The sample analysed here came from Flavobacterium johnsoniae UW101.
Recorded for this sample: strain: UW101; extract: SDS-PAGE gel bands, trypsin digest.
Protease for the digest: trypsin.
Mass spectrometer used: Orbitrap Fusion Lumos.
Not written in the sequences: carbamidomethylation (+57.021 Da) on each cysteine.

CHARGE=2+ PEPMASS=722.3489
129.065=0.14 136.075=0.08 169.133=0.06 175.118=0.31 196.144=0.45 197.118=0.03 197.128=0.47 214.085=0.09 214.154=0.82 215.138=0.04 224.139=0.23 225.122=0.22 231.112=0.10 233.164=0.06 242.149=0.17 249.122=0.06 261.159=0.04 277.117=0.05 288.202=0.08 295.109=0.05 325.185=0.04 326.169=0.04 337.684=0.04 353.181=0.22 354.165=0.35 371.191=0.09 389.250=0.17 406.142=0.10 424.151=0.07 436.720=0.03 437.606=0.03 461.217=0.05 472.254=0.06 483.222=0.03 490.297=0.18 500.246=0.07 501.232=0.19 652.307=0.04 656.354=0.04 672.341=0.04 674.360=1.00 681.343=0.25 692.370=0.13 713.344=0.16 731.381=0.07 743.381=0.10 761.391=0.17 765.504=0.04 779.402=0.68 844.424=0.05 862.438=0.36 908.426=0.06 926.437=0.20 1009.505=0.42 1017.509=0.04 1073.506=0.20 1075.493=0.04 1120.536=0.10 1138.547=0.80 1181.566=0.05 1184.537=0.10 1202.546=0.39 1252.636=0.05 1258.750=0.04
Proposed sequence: QIEFM(ox)SW(ox)TTLR (90%)
PTMs: oxidation on M5 and oxidation on W7; Molecular formula: C64H98N16O20S; Calculated monoisotopic mass: 1442.6864 Da; Cleavages seen: 9 of 10; Organism: Flavobacterium johnsoniae; Observed mass: 1442.683 Da
Fragment ions: y1 175.118, y2 288.202, y3 389.250, y4 490.297, y5 692.370, y6 779.402, y7 926.437, y8 1073.506, y9 1202.546, b2 242.149, b3 371.191, y5-H2O 674.360, y5-H2O²⁺ 337.684, y6-H2O 761.391, y7-CH4SO 862.438, y7-H2O 908.426, y8-CH4SO 1009.505, y9-CH4SO 1138.547, y9-H2O 1184.537, b2-H2O 224.139, b2-NH3 225.122, b3-H2O 353.181, b3-NH3 354.165, b4-H2O 500.246, b4-NH3 501.232, a2 214.154, prec-H2O²⁺ 713.344, TL-H2O internal 197.128, TL internal 215.138, EF-CO internal 249.122, EF internal 277.117, FM(ox) internal 295.109, EFM(ox)-H2O internal 406.142, EFM(ox) internal 424.151